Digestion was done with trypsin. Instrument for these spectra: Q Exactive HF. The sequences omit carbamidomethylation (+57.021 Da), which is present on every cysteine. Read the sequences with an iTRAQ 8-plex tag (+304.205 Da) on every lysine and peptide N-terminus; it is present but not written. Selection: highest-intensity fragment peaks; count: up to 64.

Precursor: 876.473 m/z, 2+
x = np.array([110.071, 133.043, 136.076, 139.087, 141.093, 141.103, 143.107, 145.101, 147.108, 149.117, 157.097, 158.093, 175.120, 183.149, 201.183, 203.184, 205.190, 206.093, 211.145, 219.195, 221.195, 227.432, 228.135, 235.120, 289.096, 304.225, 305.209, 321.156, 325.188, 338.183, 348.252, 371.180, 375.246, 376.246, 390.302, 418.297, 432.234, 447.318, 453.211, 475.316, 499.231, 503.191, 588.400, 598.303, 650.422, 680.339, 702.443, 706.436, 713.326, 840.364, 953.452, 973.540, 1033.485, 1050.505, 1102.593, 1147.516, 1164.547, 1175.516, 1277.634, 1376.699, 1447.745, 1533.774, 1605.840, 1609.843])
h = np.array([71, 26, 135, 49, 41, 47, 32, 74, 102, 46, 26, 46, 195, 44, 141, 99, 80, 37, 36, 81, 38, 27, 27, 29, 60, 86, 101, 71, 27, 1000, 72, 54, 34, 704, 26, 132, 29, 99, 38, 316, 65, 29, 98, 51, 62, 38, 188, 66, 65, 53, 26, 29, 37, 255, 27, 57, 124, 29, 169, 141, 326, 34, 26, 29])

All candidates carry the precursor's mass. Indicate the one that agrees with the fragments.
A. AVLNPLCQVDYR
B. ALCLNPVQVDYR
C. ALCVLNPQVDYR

The answer is A. b and y ions matched: 14 for A, 7 for B and 6 for C.

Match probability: 99%
Ions assigned:
* 175.120 = y1
* 338.183 = y2
* 453.211 = y3
* 680.339 = y5
* 840.364 = y6
* 953.452 = y7
* 1050.505 = y8
* 1164.547 = y9
* 1277.634 = y10
* 1376.699 = y11
* 376.246 = b1
* 475.316 = b2
* 588.400 = b3
* 702.443 = b4
* 158.093 = y1-NH3
* 321.156 = y2-NH3
* 1033.485 = y8-NH3
* 1147.516 = y9-NH3
* 348.252 = a1
* 447.318 = a2
* 183.149 = int(PL-CO)
* 211.145 = int(PL)
* 228.135 = int(LN)
* 289.096 = int(CQ)
* 325.188 = int(LNP)
* 499.231 = int(PLCQ)
* 503.191 = int(CQVD)
* 598.303 = int(PLCQV)
* 713.326 = int(PLCQVD)
* 133.043 = imm(C(cam))
* 136.076 = imm(Y)